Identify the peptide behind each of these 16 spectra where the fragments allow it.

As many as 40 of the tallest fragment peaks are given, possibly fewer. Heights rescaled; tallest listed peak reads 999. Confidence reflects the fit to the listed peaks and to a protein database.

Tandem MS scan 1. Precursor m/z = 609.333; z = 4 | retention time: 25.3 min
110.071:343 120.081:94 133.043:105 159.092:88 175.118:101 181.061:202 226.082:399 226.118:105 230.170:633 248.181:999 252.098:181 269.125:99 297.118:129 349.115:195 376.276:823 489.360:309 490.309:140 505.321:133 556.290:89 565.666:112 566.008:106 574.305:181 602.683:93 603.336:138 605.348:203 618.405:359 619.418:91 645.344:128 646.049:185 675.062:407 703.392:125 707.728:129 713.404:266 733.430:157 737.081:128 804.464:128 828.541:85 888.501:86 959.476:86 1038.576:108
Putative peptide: (tmt)-ENADSLQAS(-h2o)LRPHADELK(tmt)
Confidence: 15%
Also possible: (tmt)-ENADS(-h2o)LQASLRPHADELK(tmt), probability 15%
Assigned peaks (top candidate): 110.071 imm(H); 230.170 cleaved tag; 269.125 internal-QAS(-h2o); 376.276 y1; 489.360 y2; 618.405 y3; 733.430 y4; 804.464 y5; 888.501 y14^2; 1038.576 y7

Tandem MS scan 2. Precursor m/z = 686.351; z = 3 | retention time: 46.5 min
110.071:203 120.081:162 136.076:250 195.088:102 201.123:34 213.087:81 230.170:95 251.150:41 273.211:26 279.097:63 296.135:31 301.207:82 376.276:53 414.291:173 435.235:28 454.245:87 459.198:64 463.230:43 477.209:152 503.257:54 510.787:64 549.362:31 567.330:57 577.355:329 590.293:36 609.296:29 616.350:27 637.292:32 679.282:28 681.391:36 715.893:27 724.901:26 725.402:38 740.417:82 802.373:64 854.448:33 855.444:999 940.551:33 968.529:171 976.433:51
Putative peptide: (tmt)-ALYYDLISSPDIHGTY
Confidence: 99%
Modified residues: a TMT 6/10/11-plex tag on the N-terminus
Bonds covered: 10 of 15
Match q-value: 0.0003
Assigned peaks: 110.071 imm(H); 136.076 imm(Y); 195.088 internal-HG; 201.123 internal-IS; 213.087 internal-PD; 230.170 cleaved tag; 251.150 internal-IH; 273.211 a1; 279.097 internal-YD; 296.135 internal-HGT; 301.207 b1; 414.291 b2; 459.198 y4-18; 463.230 internal-PDIH; 477.209 y4; 549.362 a3; 577.355 b3; 590.293 y5; 740.417 b4; 802.373 y7; 855.444 b5; 968.529 b6; 976.433 y9

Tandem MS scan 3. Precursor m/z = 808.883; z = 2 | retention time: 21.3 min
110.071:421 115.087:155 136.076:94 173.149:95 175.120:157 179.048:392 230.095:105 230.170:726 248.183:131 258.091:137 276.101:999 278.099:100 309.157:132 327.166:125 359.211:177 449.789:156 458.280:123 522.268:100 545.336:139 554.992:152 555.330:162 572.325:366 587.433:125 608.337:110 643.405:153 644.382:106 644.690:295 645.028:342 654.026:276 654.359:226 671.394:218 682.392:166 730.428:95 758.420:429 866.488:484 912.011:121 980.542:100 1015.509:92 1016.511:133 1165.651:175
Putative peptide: (tmt)-EVNVSPC(cam)PTQPC(cam)
Confidence: 99%
Modified residues: a TMT 6/10/11-plex tag on the N-terminus, carbamidomethylation on C7 and carbamidomethylation on C12
Bonds covered: 8 of 11
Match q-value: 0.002
Assigned peaks: 179.048 y1; 230.170 cleaved tag; 258.091 y2-18; 276.101 y2; 309.157 internal-PTQ-18; 327.166 internal-PTQ; 359.211 b1; 458.280 b2; 572.325 b3; 654.359 b4-17; 671.394 b4; 730.428 a5; 758.420 b5; 1015.509 b7

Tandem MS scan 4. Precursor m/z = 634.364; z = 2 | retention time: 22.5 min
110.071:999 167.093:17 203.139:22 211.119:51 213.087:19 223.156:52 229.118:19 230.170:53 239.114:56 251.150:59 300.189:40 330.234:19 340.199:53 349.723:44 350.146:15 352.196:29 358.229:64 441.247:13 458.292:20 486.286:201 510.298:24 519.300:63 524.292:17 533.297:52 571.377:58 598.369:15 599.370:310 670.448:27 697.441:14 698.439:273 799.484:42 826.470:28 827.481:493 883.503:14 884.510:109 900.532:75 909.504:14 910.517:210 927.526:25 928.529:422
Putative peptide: (tmt)-QQLVETHLA
Confidence: 99%
Modified residues: a TMT 6/10/11-plex tag on the N-terminus
Bonds covered: 7 of 8
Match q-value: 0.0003
Assigned peaks: 110.071 imm(H); 203.139 y2; 211.119 internal-TH-28; 223.156 internal-HL-28; 229.118 internal-VE; 230.170 cleaved tag; 239.114 internal-TH; 251.150 internal-HL; 330.234 a1; 340.199 y3; 352.196 internal-THL; 358.229 b1; 441.247 y4; 458.292 a2; 486.286 b2; 524.292 b7-18^2; 533.297 b7^2; 571.377 a3; 599.370 b3; 670.448 a4; 698.439 b4; 799.484 a5; 827.481 b5; 900.532 a6; 928.529 b6

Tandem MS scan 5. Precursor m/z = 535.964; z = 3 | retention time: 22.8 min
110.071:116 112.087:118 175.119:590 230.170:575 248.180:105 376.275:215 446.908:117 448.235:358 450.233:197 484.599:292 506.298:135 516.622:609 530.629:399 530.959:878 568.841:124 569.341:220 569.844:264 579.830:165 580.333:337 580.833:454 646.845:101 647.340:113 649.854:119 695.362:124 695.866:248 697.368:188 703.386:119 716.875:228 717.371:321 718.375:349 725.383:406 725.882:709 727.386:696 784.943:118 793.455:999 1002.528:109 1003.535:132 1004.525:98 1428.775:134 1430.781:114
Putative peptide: unidentified

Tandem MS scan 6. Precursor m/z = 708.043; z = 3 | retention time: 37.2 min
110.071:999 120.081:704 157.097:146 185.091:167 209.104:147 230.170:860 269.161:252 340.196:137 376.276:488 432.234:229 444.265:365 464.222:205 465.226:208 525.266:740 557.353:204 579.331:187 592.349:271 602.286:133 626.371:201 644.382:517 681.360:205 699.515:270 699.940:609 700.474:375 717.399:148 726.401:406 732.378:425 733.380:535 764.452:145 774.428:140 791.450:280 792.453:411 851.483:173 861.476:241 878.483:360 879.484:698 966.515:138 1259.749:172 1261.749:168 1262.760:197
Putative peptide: (tmt)-VDLSFSPSQSLPASHAHL
Confidence: 90%
Modified residues: a TMT 6/10/11-plex tag on the N-terminus
Bonds covered: 8 of 17
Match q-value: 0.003
Assigned peaks: 110.071 imm(H); 120.081 imm(F); 230.170 cleaved tag; 269.161 y2; 340.196 y3; 444.265 b2; 464.222 internal-PASHA; 557.353 b3; 626.371 b4-18; 644.382 b4; 732.378 y7; 791.450 b5; 878.483 b6

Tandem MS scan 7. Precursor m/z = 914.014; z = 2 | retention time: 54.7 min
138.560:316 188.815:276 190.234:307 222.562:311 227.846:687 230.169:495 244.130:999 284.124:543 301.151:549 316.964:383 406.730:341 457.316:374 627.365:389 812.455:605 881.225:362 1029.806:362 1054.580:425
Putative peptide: (tmt)-TPGAAANLELIFVGPQ
Confidence: 90%
Modified residues: a TMT 6/10/11-plex tag on the N-terminus
Bonds covered: 5 of 15
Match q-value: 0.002
Assigned peaks: 230.169 cleaved tag; 244.130 y2; 284.124 y3-17; 301.151 y3; 627.365 b5; 812.455 b7; 1054.580 b9

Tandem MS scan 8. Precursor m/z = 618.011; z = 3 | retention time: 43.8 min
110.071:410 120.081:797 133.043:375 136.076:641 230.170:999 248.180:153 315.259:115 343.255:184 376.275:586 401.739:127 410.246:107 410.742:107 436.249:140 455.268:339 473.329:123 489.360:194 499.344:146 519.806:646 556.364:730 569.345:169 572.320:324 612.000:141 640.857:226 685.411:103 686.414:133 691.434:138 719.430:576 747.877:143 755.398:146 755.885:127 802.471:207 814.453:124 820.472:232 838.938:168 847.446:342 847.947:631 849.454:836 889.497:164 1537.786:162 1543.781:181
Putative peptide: (tmt)-LNDLEEALQQAK(tmt) with a sodium ion in place of a proton (+21.982 Da); the site is not settled
Confidence: 40%
Assigned peaks: 230.170 cleaved tag; 315.259 a1; 343.255 b1; 376.275 y1; 572.320 b3; 640.857 y9^2; 685.411 b4; 686.414 y4-17; 755.398 y11^2; 814.453 b5

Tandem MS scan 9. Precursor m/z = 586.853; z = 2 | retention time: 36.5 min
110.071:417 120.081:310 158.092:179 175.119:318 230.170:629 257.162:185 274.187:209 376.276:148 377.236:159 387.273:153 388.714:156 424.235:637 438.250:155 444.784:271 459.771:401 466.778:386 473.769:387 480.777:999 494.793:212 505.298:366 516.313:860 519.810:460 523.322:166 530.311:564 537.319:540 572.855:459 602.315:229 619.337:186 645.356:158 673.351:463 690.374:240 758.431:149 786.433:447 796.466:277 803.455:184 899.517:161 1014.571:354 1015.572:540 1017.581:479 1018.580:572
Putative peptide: unknown

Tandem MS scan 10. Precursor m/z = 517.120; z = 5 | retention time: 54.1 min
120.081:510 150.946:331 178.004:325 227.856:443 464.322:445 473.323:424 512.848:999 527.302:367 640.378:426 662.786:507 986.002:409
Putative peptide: (tmt)-APELLGGPSVFLFPPK(tmt)PK(tmt)
Confidence: 90%
Modified residues: a TMT 6/10/11-plex tag on the N-terminus, a TMT 6/10/11-plex tag on K16 and a TMT 6/10/11-plex tag on K18
Bonds covered: 5 of 17
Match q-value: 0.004
Assigned peaks: 120.081 imm(F); 464.322 y4^2; 473.323 y2; 512.848 y5^2; 527.302 b3; 640.378 b4

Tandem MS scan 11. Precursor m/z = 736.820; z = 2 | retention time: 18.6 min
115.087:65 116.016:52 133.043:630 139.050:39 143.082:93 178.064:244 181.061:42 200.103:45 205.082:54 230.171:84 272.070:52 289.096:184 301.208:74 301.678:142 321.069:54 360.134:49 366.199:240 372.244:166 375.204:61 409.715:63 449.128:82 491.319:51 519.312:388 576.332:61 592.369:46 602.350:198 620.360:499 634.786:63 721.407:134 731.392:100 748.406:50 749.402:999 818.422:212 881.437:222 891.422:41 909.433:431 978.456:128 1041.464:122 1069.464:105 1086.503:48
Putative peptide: (tmt)-AAFTEC(cam)C(cam)QAAD
Confidence: 99%
Modified residues: a TMT 6/10/11-plex tag on the N-terminus, carbamidomethylation on C6 and carbamidomethylation on C7
Bonds covered: 8 of 10
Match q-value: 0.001
Assigned peaks: 115.087 internal-AA-28; 133.043 imm(C(cam)); 143.082 internal-AA; 200.103 internal-QA; 205.082 y2; 230.171 cleaved tag; 289.096 internal-C(cam)Q; 301.208 b1; 321.069 internal-C(cam)C(cam); 360.134 internal-C(cam)QA; 372.244 b2; 449.128 internal-C(cam)C(cam)Q; 491.319 a3; 519.312 b3; 592.369 a4; 602.350 b4-18; 620.360 b4; 721.407 a5; 731.392 b5-18; 749.402 b5; 881.437 a6; 891.422 b6-18; 909.433 b6; 1041.464 a7; 1069.464 b7

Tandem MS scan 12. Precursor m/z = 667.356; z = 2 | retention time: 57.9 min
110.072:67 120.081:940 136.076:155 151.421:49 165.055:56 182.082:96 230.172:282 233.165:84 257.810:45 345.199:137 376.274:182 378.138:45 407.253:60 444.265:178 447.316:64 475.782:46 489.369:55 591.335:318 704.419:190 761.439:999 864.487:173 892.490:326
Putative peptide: (tmt)-DVFLGMFLY
Confidence: 99%
Modified residues: a TMT 6/10/11-plex tag on the N-terminus
Bonds covered: 7 of 8
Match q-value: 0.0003
Assigned peaks: 120.081 imm(F); 136.076 imm(Y); 182.082 y1; 230.172 cleaved tag; 345.199 b1; 444.265 b2; 591.335 b3; 704.419 b4; 761.439 b5; 864.487 a6; 892.490 b6

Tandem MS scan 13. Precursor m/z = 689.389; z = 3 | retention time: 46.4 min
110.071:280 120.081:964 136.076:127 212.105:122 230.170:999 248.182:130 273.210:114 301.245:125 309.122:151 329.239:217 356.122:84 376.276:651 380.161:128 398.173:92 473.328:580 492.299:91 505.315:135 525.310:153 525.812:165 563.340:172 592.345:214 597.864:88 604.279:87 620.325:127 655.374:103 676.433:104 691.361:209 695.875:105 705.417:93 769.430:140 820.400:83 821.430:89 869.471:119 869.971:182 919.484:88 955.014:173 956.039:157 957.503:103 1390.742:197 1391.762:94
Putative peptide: (tmt)-VYALPEDLVEVNPK(tmt) with a sodium ion in place of a proton (+21.982 Da) (unlocalised)
Confidence: 90%
Assigned peaks: 136.076 imm(Y); 230.170 cleaved tag; 301.245 a1; 329.239 b1; 376.276 y1; 473.328 y2; 492.299 b2; 525.310 y7^2; 525.812 y7^2 isotope; 563.340 b3; 676.433 b4; 695.875 y10^2; 869.471 y13^2; 869.971 y13^2 isotope; 1390.742 y10

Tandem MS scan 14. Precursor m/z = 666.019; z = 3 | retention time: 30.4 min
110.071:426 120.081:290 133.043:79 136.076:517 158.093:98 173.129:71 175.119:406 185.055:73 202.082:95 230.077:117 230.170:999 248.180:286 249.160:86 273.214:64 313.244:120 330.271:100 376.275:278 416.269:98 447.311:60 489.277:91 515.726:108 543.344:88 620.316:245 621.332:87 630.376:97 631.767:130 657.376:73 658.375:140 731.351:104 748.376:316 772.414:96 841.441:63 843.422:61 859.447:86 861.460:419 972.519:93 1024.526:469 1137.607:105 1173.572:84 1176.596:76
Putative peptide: DNAK(tmt)NSLYLQMNSLR
Confidence: 99%
Modified residues: a TMT 6/10/11-plex tag on K4
Bonds covered: 10 of 14
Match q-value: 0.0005
Assigned peaks: 136.076 imm(Y); 158.093 y1-17; 175.119 y1; 202.082 a2; 230.077 b2; 230.170 cleaved tag; 489.277 y4; 543.344 internal-NAK(tmt); 620.316 y5; 630.376 a4; 658.375 b4; 731.351 y6-17; 748.376 y6; 772.414 b5; 841.441 b6-18; 859.447 b6; 861.460 y7; 1024.526 y8; 1137.607 y9

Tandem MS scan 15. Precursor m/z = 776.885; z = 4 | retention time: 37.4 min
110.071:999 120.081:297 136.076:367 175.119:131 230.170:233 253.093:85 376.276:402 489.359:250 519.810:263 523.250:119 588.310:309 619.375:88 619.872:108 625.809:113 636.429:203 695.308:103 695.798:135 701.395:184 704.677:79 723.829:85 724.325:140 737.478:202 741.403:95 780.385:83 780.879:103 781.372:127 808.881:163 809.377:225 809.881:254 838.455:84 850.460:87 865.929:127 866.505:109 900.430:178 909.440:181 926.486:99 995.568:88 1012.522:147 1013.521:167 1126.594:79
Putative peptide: (tmt)-NW(diox)RDPDQTDGLGLSYLSSHIANVER
Confidence: 35%
Assigned peaks: 110.071 imm(H); 136.076 imm(Y); 175.119 y1; 230.170 cleaved tag; 523.250 b6^2; 588.310 y5; 695.308 b9^2; 701.395 y6; 723.829 b10^2; 724.325 b10^2 isotope; 808.881 b12^2; 809.377 b12^2 isotope; 809.881 b12^2 2nd isotope; 838.455 y7; 900.430 b14-17^2; 1012.522 y9; 1013.521 y9 isotope

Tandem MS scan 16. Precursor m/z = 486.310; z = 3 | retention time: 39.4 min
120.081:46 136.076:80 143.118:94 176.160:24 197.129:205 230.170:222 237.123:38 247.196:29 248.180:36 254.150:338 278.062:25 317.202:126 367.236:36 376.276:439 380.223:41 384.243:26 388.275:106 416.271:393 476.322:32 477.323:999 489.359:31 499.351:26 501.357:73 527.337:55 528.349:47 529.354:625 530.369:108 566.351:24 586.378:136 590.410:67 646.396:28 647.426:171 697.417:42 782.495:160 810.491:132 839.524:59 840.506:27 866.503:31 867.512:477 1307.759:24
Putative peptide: (tmt)-SVLGQ(-nh3)LGITK(tmt)
Confidence: 75%
Assigned peaks: 230.170 cleaved tag; 317.202 b1; 376.276 y1; 388.275 a2; 416.271 b2; 477.323 y2; 501.357 a3; 529.354 b3; 586.378 b4; 590.410 y3; 647.426 y4; 782.495 a6; 810.491 b6; 867.512 b7

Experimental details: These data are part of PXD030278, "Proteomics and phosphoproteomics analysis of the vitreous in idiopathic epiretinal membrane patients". Species: Homo sapiens. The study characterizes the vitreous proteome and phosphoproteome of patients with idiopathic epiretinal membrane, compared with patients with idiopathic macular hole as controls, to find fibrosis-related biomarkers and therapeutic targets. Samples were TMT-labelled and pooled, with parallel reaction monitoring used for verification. Conditions of this sample: material: vitreous humor. Protease: trypsin. Peptides were fragmented with HCD and the spectra were recorded on Orbitrap Exploris 480.